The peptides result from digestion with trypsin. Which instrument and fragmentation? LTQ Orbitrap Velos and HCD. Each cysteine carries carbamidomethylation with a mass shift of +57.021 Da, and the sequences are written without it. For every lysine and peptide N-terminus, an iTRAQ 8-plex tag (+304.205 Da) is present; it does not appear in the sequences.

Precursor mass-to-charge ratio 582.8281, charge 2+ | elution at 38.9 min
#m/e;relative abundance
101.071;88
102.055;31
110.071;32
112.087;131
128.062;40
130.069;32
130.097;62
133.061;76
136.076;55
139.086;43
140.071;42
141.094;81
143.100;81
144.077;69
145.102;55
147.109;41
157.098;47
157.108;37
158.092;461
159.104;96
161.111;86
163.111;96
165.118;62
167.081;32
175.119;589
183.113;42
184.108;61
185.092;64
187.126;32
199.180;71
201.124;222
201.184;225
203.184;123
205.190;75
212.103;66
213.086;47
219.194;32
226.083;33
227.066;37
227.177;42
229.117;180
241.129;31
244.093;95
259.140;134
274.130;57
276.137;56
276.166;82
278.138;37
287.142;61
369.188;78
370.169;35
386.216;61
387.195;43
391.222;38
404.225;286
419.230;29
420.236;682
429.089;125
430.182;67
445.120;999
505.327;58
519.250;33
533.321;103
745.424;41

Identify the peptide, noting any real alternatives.
- DLLDQTR: very strong

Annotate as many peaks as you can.
175.119 (y1); 276.166 (y2); 404.225 (y3); 519.250 (y4); 745.424 (y6); 420.236 (b1); 533.321 (b2); 157.108 (y1-H2O); 158.092 (y1-NH3); 259.140 (y2-NH3); 386.216 (y3-H2O); 387.195 (y3-NH3); 505.327 (a2); 101.071 (imm(Q)); 112.087 (imm(R-NH3))

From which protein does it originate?
Short transient receptor potential channel 4 (Trpc4, O35119, Rattus norvegicus), residues 254 to 260.

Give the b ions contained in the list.
b1 and b2.

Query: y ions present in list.
y1, y2, y3, y4 and y6.

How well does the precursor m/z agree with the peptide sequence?
Theoretical m/z = 582.8299, thus error = -3.1 ppm.